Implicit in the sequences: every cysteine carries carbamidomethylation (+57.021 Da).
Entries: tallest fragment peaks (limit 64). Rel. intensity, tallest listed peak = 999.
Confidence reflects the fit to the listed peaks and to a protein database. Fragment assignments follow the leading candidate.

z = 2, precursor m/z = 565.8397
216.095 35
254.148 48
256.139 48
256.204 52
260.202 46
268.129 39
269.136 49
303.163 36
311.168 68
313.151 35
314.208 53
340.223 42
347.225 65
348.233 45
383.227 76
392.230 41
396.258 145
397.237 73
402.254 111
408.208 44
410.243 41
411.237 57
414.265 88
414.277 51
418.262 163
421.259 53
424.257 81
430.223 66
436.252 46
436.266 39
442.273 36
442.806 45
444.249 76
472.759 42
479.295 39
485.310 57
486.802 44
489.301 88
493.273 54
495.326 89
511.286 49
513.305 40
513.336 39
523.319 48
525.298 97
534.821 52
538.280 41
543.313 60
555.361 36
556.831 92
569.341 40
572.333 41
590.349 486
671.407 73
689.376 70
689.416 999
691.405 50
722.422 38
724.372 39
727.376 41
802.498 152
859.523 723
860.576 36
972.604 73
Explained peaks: 347.225 -> y3 +SLK, 418.262 -> y4 +A, 489.301 -> y5 +A, 590.349 -> y6 +T, 689.416 -> y7 +V, 802.498 -> y8 +I, 859.523 -> y9 +G, 972.604 -> y10 +L, 486.802 -> y10(2+), 442.273 -> b5, 572.333 -> y6-18, 671.407 -> y7-18, 421.259 -> y9-18(2+), 254.148 -> b3-18, 311.168 -> b4-18, 424.257 -> b5-18, 523.319 -> b6-18, 556.831 -> precursor-18(2+), 314.208 -> int IVT
Proposed peptides:
1) GTLGIVTAASLK: 99%
Mods: none
Monoisotopic mass: 1129.6707 Da
Intensity explained: 58%
Cleavages seen: 8 of 11
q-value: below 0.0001
Taxon: Caulobacter vibrioides
Termini: one end was not made by the enzyme
Order taken from the database: G1-T2, S10-K12

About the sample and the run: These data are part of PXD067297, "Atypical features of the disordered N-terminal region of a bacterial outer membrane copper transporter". Organism: Caulobacter vibrioides NA1000. The sample: strain: NA1000; medium: PYE. Enzymatic digestion was performed using trypsin. The mass spectrometer was timsTOF Pro.